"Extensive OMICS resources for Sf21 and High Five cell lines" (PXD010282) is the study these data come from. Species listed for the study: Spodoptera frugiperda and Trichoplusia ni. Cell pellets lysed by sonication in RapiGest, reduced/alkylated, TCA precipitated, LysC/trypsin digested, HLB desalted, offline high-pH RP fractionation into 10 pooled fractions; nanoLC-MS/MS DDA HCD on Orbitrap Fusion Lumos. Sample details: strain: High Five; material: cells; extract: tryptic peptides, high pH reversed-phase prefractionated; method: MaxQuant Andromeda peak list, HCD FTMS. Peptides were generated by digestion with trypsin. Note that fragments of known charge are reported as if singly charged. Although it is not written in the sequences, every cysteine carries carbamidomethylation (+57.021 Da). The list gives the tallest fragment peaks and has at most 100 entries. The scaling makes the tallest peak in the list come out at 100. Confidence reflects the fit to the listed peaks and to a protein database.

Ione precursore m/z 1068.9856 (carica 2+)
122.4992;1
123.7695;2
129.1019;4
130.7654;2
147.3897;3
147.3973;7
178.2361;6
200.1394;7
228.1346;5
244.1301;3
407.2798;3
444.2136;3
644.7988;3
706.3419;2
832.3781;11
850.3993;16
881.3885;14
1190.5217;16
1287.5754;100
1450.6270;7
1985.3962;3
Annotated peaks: y10 (1287.5754) | y9 (1190.5217) | b7 (850.3993) | y6 (881.3885) | b7-H2O (832.3781) | a2 (200.1394) | y11 (1450.6270) | b2 (228.1346) | b4 (444.2136) | internal-DK (244.1301)
Candidate peptides:
1. NIDTDKYPPPDNWDYQR [90%]
Chemical formula: C95H133N25O32; Theoretical neutral mass: 2135.9548 Da; Precursor mass error: +0.8 ppm; Share of listed intensity explained: 84%; Bond coverage: 6 of 16; Protein match: Flap endonuclease 1 (LOC113494318, A0A7E5VJE0); Taxon: Trichoplusia ni